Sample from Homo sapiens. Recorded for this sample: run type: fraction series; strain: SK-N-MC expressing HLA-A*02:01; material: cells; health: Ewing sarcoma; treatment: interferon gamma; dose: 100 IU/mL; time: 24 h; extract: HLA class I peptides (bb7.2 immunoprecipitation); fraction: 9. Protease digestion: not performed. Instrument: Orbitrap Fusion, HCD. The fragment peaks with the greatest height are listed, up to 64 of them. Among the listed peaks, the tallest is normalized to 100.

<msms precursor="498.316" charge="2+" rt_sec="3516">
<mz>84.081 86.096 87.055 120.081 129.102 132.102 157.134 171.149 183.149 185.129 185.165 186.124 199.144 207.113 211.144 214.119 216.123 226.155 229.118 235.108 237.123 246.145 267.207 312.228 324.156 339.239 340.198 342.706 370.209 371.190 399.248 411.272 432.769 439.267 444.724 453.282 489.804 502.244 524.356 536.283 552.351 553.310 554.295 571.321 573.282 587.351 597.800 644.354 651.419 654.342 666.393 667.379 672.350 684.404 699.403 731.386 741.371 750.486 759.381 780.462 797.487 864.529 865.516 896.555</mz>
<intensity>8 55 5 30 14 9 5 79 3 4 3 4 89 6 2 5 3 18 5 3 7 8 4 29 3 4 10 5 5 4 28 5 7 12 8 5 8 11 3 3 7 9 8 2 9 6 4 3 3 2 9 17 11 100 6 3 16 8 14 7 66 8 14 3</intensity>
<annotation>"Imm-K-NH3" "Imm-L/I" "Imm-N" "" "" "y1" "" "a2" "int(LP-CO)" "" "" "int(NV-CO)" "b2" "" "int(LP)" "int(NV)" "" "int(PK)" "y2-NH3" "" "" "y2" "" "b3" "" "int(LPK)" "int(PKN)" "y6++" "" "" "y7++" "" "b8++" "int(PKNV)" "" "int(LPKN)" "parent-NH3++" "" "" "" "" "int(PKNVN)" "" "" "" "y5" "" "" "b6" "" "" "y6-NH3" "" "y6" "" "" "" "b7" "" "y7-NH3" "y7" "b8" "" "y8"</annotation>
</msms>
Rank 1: VVLPKNVNL
Certainty: 99%
Lower-ranked matches: n/a
Modifications: none; Formula: C46H82N12O12; Calculated monoisotopic mass: 994.6175 Da; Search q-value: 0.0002; Protein match: SWI/SNF complex subunit SMARCC1 (SMARCC1, Q92922)